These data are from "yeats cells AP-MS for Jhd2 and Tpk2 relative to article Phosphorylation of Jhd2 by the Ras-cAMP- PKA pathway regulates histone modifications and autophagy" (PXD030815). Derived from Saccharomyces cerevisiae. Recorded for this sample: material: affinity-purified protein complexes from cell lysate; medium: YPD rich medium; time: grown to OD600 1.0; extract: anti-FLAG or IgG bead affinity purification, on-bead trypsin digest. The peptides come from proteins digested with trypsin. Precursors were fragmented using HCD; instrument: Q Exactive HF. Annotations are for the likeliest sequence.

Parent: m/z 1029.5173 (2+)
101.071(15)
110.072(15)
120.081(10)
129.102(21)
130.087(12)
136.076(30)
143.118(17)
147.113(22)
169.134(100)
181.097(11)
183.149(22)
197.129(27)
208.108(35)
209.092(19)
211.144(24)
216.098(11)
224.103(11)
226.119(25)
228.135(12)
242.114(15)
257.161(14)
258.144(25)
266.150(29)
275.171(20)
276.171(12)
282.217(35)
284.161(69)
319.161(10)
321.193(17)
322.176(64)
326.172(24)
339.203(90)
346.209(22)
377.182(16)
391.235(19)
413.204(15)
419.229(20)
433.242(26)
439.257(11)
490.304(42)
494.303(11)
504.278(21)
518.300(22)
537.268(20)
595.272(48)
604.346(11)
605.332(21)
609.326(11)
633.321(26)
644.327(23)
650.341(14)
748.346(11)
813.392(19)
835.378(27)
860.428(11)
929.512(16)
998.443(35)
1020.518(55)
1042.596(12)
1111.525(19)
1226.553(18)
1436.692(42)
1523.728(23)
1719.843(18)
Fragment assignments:
y1 +K 147.113
y2 +Q 275.171
y3 +A 346.209
y4 +S 433.242
y5 +A 504.278
y6 +E 633.321
y7 +D 748.346
y8 +S 835.378
y9 +Y 998.443
y10 +I 1111.525
y11 +D 1226.553
y13 +PL 1436.692
y14 +S 1523.728
y16 +PV 1719.843
y16 2+ 860.428
b2 +QP 226.119
b3 +L 339.203
y1-H2O 129.102
y1-NH3 130.087
y2-H2O 257.161
y2-NH3 258.144
b2-H2O 208.108
b2-NH3 209.092
b3-H2O 321.193
b3-NH3 322.176
b4-NH3 419.229
b5-NH3 518.300
b6-H2O 604.346
b6-NH3 605.332
b9-H2O 929.512
b10-H2O 1042.596
a1 101.071
p-H2O 2+ 1020.518
internal PV-CO 169.134
internal PL-CO 183.149
internal PV 197.129
internal PL 211.144
internal PVS-H2O 266.150
internal PVS 284.161
internal PLD 326.172
internal SPLD 413.204
internal PLDI 439.257
internal PVSPLD 609.326
imm(Y) 136.076
Proposed peptides:
* QPLPVSPLDIYSDEASAQK 90%
PTMs: none; Formula: C91H144N22O32; Explained intensity: 76%; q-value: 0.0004; Measured neutral mass: 2057.020 Da; Termini: one end was not made by the enzyme; Order not shown by the fragments: Q1-P2, P4-V5, P7-L8